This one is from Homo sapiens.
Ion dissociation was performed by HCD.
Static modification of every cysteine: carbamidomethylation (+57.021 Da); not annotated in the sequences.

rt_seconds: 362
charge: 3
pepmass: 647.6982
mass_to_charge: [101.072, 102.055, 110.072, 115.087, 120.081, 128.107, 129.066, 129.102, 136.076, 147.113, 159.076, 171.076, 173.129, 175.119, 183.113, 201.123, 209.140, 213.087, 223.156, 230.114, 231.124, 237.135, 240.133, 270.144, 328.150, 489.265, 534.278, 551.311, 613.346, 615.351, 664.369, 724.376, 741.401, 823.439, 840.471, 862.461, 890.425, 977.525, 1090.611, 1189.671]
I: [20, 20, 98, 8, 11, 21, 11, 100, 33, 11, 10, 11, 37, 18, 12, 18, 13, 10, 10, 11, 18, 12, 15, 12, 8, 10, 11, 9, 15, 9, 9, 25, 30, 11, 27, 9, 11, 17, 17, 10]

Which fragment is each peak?
  230.114 y2 +PN
  613.346 y5 +LNR
  741.401 y6 +Q
  840.471 y7 +V
  977.525 y8 +H
  489.265 y8++
  1090.611 y9 +L
  1189.671 y10 +V
  201.123 b2 +VT
  615.351 b6
  551.311 b10++
  213.087 y2-NH3
  724.376 y6-NH3
  823.439 y7-NH3
  862.461 y15-NH3++
  183.113 b2-H2O
  270.144 b3-H2O
  173.129 a2
  159.076 internal SA
  209.140 internal HV-CO
  237.135 internal HV
  101.072 Imm-Q
  110.072 Imm-H

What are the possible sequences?
VTSAQKHVLHVQLNRPN [0.99]

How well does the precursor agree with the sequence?
Expected m/z 647.6974; deviation +1.2 ppm.

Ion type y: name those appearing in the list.
y2, y5, y6, y7, y8, y9 and y10.

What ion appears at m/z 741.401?
m/z 741.401 corresponds to y6, i.e. the last 6 residues (QLNRPN), charge 1+.